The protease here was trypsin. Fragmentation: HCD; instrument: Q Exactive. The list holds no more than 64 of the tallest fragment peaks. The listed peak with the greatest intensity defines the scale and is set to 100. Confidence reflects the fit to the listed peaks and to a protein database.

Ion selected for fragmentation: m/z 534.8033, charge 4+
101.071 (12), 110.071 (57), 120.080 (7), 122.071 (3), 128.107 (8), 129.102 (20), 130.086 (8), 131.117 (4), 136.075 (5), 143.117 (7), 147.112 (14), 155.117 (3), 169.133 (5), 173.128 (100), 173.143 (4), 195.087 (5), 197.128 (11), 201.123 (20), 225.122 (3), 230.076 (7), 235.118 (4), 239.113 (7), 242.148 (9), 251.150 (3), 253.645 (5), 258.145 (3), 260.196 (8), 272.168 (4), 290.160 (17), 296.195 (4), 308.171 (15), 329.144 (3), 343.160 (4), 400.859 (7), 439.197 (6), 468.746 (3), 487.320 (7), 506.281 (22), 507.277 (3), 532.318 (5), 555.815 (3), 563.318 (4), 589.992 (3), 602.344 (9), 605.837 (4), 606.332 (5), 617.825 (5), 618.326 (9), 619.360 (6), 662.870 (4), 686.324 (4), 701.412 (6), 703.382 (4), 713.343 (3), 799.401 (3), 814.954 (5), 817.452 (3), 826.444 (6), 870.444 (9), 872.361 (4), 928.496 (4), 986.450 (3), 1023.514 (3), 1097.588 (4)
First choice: TVGIHPVVVHGGGPQVDNLLK
Certainty: 0.99
Elemental formula: C96H158N28O27; Error: -0.5 ppm; Explained intensity: 63%; Bond coverage: 11 of 20
Ion assignments:
imm Q 101.071
imm H 110.071
y1-H2O 129.102
y1-NH3 130.086
y1 147.112
internal PV-CO 169.133
a2 173.128
internal HG 195.087
internal PV 197.128
b2 201.123
internal DN 230.076
internal HP 235.118
internal IH 251.150
b3 258.145
y2 260.196
internal PVV 296.195
internal GIH 308.171
internal VDN 329.144
internal QVD 343.160
y4 487.320
internal PVVVH 532.318
y5 602.344
b13(2+) 605.837
y12(2+) 617.825
y6 701.412
y16(2+) 814.954
y11 1097.588